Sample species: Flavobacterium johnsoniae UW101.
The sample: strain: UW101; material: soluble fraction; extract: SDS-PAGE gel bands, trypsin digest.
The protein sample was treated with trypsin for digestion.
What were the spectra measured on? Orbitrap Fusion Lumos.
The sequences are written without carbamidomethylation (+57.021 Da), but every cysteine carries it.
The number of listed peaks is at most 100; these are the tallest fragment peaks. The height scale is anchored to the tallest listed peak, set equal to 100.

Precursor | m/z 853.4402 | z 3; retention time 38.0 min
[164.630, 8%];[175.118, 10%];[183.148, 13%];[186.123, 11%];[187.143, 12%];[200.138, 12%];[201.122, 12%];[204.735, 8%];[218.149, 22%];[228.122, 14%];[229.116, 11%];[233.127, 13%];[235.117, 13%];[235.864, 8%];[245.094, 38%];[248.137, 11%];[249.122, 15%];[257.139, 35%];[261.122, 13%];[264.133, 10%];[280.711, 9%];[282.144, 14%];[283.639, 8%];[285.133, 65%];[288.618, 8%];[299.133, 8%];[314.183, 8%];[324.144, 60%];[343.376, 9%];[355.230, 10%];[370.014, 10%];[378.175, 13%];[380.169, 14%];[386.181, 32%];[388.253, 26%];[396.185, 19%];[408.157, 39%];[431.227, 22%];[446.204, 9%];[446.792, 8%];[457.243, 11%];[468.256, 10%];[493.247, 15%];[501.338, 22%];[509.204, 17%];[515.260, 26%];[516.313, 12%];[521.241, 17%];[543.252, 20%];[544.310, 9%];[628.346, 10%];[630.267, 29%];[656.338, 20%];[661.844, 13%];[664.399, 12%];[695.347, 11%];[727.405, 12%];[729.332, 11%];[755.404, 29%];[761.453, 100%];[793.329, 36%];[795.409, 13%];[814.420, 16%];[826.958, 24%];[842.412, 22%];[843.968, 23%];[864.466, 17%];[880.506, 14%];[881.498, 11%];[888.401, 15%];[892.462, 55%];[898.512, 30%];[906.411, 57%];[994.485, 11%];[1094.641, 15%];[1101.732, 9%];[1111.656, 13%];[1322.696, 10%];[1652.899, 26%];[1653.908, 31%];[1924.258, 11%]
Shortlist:
1. HFTPM[Oxidation]YIPPSNFLVHPYLGIAK: very high
PTMs: oxidation on M5
Theoretical neutral mass: 2557.3192 Da
Mass error: -8.0 ppm
Explained intensity: 54%
Taxon: Flavobacterium johnsoniae
Neutral mass: 2557.299 Da
Stretches of unproven order: H1-F2, P4-M5, P8-V14, G19-I20, A21-K22
Peak annotations: 200.138: y2-H2O+ | 201.122: y2-NH3+ | 218.149: y2+ | 257.139: a2+ | 264.133: internal PPS-H2O | 282.144: internal PPS | 285.133: b2+ | 299.133: internal PSN | 355.230: internal LGIA | 386.181: b3+ | 388.253: y4+ | 396.185: internal PPSN | 408.157: internal PM[Oxidation]Y | 431.227: internal PYLG | 446.204: internal PSNF | 501.338: y5+ | 509.204: internal TPM[Oxidation]Y | 521.241: internal PM[Oxidation]YI | 543.252: internal PPSNF | 544.310: internal PYLGI | 630.267: b5+ | 656.338: internal PPSNFL | 664.399: y6+ | 729.332: b6-CH4SO+ | 761.453: y7+ | 793.329: b6+ | 826.958: y15++ | 842.412: b7-CH4SO+ | 888.401: b7-H2O+ | 898.512: y8+ | 906.411: b7+ | 1652.899: y15+ | 1653.908: y15+ M+1